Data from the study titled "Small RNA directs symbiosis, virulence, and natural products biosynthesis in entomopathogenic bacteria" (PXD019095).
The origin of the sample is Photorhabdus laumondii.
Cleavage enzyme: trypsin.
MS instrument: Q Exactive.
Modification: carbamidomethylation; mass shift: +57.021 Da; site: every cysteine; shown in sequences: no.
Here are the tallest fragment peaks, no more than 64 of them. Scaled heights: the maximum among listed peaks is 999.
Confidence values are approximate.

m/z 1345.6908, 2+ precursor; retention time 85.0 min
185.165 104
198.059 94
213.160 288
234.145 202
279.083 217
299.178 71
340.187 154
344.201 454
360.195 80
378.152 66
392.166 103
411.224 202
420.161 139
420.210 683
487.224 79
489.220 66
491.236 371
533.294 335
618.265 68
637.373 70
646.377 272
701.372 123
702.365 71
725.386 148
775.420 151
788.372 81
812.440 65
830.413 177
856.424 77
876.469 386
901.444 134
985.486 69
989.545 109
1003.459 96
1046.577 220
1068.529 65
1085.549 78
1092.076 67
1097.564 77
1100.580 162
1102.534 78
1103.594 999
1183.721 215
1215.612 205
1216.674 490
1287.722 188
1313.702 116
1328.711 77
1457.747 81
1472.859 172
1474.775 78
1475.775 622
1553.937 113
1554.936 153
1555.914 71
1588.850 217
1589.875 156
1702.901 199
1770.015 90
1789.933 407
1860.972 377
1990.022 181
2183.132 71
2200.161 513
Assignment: VIMM(+15.99)PLEASNLMGAIGGITELIGESK (prob. 0.70); alternatively VIM(+15.99)MPLEASNLMGAIGGITELIGESK (prob. 0.25)
From protein: Protein QmcA (GPY51_11310, A0A6L9JKT9) | Protein positions: 278-303 | Precursor neutral mass: 2689.367 Da
Identified fragments for the leading candidate: 185.165 a2, 213.160 b2, 234.145 y2, 279.083 internal MM(+15.99), 340.187 internal PLE, 344.201 b3, 392.166 internal IMM(+15.99), 411.224 internal PLEA, 420.210 y4, 487.224 internal M(+15.99)PLE, 489.220 internal IMM(+15.99)P, 491.236 b4, 533.294 y5, 637.373 b6-CH4SO, 646.377 y6, 701.372 b6, 702.365 b6 13C, 775.420 y7, 830.413 b7, 876.469 y8, 901.444 b8, 989.545 y9, 1046.577 y10, 1092.076 y22-NH3++, 1100.580 y22++, 1102.534 b10, 1103.594 y11, 1215.612 b11, 1216.674 y12, 1287.722 y13, 1313.702 precursor-CH4SO++, 1475.775 y15, 1588.850 y16, 1589.875 y16 13C, 1702.901 y17, 1789.933 y18, 1860.972 y19, 1990.022 y20, 2183.132 y22-NH3, 2200.161 y22